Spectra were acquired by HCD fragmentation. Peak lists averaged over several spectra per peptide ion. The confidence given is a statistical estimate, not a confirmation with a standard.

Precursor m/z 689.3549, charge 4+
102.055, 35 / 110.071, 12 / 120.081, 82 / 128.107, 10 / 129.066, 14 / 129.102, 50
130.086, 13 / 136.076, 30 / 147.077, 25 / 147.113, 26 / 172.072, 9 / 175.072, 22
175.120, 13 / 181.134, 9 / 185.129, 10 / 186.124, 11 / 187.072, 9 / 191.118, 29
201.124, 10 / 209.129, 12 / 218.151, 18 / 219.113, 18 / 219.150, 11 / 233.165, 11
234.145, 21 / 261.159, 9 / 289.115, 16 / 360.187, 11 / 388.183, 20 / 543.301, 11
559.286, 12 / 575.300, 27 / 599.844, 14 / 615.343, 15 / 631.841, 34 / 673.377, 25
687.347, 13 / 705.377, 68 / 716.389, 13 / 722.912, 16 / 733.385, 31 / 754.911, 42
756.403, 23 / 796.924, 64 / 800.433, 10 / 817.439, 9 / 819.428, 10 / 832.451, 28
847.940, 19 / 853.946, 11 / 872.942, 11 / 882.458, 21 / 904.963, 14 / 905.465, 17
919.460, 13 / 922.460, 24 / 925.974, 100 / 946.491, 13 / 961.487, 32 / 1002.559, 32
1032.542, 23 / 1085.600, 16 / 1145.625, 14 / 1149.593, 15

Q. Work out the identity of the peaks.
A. 147.113 -> y1 +K, 218.151 -> y2 +A, 733.385 -> y6, 832.451 -> y7 +V, 1002.559 -> y9 +GL, 1149.593 -> y10 +M[+15.9949], 575.300 -> y10^2, 631.841 -> y11^2 +L, 705.377 -> y12^2 +F, 754.911 -> y13^2 +V, 819.428 -> y14^2 +E, 847.940 -> y15^2 +G, 904.963 -> y16^2 +N, 175.072 -> b2 +SS, 289.115 -> b3 +N, 388.183 -> b4 +V, 615.343 -> b6 +KV, 716.389 -> b7 +T, 817.439 -> b8 +T, 946.491 -> b9 +E, 129.102 -> y1-H2O, 130.086 -> y1-NH3, 201.124 -> y2-NH3, 1085.600 -> y10-CH4SO, 543.301 -> y10-CH4SO^2, 599.844 -> y11-CH4SO^2, 673.377 -> y12-CH4SO^2, 722.912 -> y13-CH4SO^2, 147.077 -> a2, 360.187 -> a4, 172.072 -> int. NG, 187.072 -> int. GE, 233.165 -> int. FL-CO, 261.159 -> int. FL, 102.055 -> immonium E, 120.081 -> immonium F, 905.465 -> y16^2 iso1

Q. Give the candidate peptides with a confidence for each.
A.
  SSNVKVTTENGEVFLM[+15.9949]GLVTEREAK | very high

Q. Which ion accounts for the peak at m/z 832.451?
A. The peak at m/z 832.451 is assigned to y7, which represents the last 7 residues (VTEREAK), charge 1+.

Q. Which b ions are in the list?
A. b2, b3, b4, b6, b7, b8 and b9.

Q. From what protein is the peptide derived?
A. Outer membrane lipoprotein DolP (dolP, P64596), residues 144 to 168.

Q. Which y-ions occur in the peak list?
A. y1, y2, y6, y7, y9, y10, y11, y12, y13, y14, y15 and y16.